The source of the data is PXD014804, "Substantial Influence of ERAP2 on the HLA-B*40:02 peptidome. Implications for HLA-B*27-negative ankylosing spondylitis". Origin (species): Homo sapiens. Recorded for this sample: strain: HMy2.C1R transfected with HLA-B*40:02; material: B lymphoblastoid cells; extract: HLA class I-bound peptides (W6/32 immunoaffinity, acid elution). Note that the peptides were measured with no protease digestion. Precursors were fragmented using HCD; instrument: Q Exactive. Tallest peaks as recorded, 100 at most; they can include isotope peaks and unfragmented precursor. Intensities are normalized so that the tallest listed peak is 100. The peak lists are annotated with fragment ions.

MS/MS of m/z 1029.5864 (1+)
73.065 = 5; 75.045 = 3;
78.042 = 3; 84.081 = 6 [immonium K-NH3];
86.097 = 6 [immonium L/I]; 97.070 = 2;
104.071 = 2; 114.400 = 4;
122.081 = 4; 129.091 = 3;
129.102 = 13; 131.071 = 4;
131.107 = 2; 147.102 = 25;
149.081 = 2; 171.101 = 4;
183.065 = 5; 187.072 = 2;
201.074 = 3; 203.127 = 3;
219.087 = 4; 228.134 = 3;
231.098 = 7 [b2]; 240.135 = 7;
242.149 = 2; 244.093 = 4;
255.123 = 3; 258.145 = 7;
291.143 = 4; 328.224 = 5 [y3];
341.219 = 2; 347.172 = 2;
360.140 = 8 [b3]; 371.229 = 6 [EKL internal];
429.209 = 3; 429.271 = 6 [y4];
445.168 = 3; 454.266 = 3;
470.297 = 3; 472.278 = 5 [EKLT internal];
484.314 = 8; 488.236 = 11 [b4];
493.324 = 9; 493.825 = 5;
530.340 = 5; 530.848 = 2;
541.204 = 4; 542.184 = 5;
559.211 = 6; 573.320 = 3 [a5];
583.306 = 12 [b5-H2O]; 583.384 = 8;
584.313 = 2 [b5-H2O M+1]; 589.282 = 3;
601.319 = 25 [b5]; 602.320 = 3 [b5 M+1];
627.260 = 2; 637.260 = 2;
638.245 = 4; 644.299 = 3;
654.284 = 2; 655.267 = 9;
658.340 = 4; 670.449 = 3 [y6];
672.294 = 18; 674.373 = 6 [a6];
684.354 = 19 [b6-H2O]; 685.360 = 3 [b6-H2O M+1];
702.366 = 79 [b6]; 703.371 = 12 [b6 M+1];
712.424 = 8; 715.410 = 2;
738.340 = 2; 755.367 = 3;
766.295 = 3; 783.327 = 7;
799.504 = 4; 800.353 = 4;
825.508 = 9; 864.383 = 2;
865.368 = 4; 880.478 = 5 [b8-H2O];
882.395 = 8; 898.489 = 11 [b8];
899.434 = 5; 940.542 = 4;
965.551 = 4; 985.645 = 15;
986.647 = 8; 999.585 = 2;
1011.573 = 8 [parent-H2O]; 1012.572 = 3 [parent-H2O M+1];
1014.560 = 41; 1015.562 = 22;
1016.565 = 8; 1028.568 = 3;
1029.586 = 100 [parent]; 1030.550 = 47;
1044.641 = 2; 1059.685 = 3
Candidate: TEEKLTPVL - very high
Mods: none
Formula: C46H80N10O16
Monoisotopic mass: 1028.5754 Da
Error: +3.6 ppm
Cleavages seen: 6 of 8
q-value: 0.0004
From protein: Dynactin subunit 2 (DCTN2, Q13561)
Measured neutral mass: 1028.579 Da
Order not shown by the fragments: T1-E2, P7-V8
Apparently also in the isolation window: NENSNIQVL, 1+, precursor 1030.52. Ions: b2 244.09, b4 445.17, b5 559.21, b6 672.29, b7 800.35